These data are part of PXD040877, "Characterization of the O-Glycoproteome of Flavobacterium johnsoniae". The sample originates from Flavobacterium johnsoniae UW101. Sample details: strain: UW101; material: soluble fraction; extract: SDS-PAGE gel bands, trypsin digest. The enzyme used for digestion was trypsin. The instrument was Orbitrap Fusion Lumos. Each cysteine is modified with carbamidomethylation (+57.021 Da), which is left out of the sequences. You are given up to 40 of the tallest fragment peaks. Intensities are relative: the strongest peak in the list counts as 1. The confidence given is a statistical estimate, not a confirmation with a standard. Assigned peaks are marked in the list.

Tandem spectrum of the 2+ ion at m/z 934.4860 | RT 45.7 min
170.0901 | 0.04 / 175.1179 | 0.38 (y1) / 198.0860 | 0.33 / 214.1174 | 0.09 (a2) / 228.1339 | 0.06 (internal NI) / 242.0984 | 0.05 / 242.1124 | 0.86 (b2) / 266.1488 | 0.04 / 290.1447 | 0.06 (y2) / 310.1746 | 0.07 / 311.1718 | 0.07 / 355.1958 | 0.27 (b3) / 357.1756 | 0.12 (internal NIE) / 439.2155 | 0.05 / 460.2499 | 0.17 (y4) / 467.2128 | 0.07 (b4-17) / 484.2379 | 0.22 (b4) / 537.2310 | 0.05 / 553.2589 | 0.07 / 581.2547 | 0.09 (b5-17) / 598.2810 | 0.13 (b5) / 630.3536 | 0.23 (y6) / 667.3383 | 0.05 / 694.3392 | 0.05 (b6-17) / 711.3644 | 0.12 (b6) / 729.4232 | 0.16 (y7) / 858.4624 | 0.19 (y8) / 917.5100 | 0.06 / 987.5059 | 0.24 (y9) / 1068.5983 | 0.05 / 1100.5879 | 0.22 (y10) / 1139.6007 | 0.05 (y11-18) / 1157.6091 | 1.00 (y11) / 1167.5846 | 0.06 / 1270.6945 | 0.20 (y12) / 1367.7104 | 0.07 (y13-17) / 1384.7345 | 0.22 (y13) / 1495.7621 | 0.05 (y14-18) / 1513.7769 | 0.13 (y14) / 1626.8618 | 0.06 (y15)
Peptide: [Delta:H(2)C(2)]-TNIENIGLEEVGIAVDR
Reliability: 70%